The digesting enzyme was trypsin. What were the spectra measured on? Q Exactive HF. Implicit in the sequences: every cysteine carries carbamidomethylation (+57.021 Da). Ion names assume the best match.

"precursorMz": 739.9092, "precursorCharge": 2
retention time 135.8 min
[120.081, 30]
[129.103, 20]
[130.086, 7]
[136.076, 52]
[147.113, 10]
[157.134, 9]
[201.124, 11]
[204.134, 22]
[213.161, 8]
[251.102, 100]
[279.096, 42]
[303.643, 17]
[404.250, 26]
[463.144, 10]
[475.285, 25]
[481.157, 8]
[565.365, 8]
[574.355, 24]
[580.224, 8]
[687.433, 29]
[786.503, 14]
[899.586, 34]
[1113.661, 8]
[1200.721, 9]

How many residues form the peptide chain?
The peptide is 14 residues long.

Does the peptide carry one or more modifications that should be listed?
Negative.

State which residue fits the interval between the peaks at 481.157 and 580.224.
Gap of 99.067 observed, consistent with residue mass 99.068 for valine (V).

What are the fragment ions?
- y1 +K, 147.113
- y2 +G, 204.134
- y4 +SI, 404.250
- y5 +A, 475.285
- y6 +V, 574.355
- y7 +L, 687.433
- y8 +V, 786.503
- y9 +L, 899.586
- y12 +SDV, 1200.721
- b2 +DY, 279.096
- b4 +SD, 481.157
- b5 +V, 580.224
- y1-H2O, 129.103
- y1-NH3, 130.086
- b4-H2O, 463.144
- a2, 251.102
- SI internal, 201.124
- VL internal, 213.161
- imm Y, 136.076

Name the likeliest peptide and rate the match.
DYSDVLVLVASIGK
Match confidence: 0.99
Other candidates: nothing close

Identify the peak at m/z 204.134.
Ion y2 is the peak at m/z 204.134: the last 2 residues (GK), charge 1+.

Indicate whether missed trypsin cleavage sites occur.
There are none.

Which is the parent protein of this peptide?
Alanine--tRNA ligase (alaS, Q8CWY0), residues 801 to 814.